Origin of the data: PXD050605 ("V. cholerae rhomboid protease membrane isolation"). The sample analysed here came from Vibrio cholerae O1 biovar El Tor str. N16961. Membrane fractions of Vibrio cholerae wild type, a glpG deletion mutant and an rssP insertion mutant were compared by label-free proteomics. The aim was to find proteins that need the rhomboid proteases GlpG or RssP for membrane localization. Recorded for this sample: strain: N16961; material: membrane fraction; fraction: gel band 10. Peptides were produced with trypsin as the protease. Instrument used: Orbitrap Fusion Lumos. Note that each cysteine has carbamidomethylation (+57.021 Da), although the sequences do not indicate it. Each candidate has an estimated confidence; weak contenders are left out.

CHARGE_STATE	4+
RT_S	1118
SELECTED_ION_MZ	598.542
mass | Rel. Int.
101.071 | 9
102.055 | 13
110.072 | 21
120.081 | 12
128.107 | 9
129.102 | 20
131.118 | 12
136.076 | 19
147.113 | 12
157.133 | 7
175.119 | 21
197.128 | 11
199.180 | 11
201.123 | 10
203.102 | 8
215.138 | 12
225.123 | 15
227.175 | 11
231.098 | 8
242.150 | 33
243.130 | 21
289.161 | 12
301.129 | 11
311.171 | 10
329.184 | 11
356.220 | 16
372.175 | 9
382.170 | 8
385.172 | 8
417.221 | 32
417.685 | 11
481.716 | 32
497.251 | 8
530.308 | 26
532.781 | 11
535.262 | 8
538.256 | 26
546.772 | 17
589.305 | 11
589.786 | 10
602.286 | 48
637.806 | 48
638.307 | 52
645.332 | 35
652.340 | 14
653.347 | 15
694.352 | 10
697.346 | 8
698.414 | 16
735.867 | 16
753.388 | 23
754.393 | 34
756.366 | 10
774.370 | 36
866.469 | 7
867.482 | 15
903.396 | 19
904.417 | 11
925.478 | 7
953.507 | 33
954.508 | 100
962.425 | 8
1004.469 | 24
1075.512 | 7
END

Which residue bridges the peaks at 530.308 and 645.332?
The two peaks differ by 115.024; this matches aspartate (D), residue mass 115.027.

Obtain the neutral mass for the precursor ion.
Applying (m/z − 1.00728) × 4 yields 2390.139 Da.

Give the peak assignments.
y1 at 175.12; y2 at 289.16; y3 at 417.22; y4 at 530.31; y5 at 645.33; y6 at 774.37; y8 at 1004.47; y15+++ at 589.31; b2 at 301.13; b6++ at 382.17; b7++ at 417.69; b8 at 962.43; b8++ at 481.72; b9 at 1075.51; b9++ at 538.26; b10++ at 602.29; b11++ at 637.81; b12++ at 694.35; y6-H2O at 756.37; b13-H2O++ at 735.87; internal LT-H2O at 197.13; internal TE-CO at 203.10; internal LT at 215.14; internal TE at 231.10; internal QI at 242.15; imm(Q) at 101.07; imm(E) at 102.06; imm(H) at 110.07; imm(Y) at 136.08; b11++ iso1 at 638.31

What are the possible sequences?
HYNPNHAQIQALTEEDIQNR (very high)